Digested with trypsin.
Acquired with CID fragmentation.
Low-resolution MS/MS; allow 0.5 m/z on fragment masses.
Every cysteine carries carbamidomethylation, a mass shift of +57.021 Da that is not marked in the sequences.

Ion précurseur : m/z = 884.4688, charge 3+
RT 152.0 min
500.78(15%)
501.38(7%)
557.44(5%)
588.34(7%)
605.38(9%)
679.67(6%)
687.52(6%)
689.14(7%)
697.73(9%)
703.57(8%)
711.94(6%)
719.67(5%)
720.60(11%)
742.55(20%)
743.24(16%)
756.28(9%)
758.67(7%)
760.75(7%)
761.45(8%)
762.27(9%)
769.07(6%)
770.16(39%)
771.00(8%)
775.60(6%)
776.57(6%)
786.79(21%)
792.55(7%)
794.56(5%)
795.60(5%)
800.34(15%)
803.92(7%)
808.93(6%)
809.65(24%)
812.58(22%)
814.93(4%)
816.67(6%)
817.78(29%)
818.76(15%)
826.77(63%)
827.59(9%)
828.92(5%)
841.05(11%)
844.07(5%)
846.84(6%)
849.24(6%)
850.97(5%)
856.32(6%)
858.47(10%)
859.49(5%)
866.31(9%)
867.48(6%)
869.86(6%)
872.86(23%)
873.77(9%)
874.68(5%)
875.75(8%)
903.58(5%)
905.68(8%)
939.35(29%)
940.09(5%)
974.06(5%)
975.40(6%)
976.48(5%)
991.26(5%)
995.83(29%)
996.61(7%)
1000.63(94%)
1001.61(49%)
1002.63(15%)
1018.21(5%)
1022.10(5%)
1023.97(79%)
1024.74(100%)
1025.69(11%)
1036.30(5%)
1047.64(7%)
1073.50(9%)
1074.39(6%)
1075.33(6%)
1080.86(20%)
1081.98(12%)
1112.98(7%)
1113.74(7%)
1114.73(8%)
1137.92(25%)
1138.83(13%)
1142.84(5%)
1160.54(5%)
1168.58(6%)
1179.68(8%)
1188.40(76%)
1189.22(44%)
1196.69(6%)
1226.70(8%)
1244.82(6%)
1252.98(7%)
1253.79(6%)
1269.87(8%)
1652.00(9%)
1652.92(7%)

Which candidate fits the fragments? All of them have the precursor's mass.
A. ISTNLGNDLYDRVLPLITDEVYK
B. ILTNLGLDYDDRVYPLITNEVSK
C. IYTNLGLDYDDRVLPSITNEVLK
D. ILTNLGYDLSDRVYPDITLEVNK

Which one? C, IYTNLGLDYDDRVLPSITNEVLK. Matches (b and y ions) = 5 for A, 9 for B, 28 for C and 10 for D.

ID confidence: very high, 99%
What each peak is:
703.57 y6
816.67 y7
903.58 y8
1000.63 y9
500.78 y9++
742.55 y13++
800.34 y14++
939.35 y16++
995.83 y17++
1023.97 y18++
1080.86 y19++
1137.92 y20++
1188.40 y21++
1269.87 y22++
605.38 b5
775.60 b7
1168.58 b10
720.60 b12++
770.16 b13++
1652.00 b14
826.77 b14++
1196.69 b21++
1073.50 b19-H2O++
1001.61 y9 isotope
1652.92 b14 isotope